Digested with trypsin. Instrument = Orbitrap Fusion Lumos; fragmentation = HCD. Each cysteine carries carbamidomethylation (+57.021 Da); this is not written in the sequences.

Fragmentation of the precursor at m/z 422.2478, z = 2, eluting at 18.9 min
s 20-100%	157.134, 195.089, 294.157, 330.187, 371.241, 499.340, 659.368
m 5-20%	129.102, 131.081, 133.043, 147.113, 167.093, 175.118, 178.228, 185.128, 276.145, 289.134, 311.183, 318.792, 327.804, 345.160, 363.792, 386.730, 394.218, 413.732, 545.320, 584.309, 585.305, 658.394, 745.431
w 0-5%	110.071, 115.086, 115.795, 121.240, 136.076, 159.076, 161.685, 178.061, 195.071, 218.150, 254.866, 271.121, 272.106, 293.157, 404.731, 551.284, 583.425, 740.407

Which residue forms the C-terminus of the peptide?
Arginine [R].

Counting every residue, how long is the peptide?
A total of 7 residues.

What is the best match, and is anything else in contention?
- AICKPVR	very high

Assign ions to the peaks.
133.04 = imm(C(cam)), 157.13 = a2, 175.12 = y1, 185.13 = b2, 289.13 = internal CK, 330.19 = y5++, 345.16 = b3, 371.24 = y3, 386.73 = y6++, 413.73 = p-NH3++, 499.34 = y4, 659.37 = y5

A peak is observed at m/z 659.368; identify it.
m/z 659.368: y5, the last 5 residues (CKPVR), charge 1+.

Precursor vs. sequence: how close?
The error is +1.7 ppm, given a calculated m/z of 422.2471.

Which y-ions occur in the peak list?
y1, y3, y4, y5 and y6.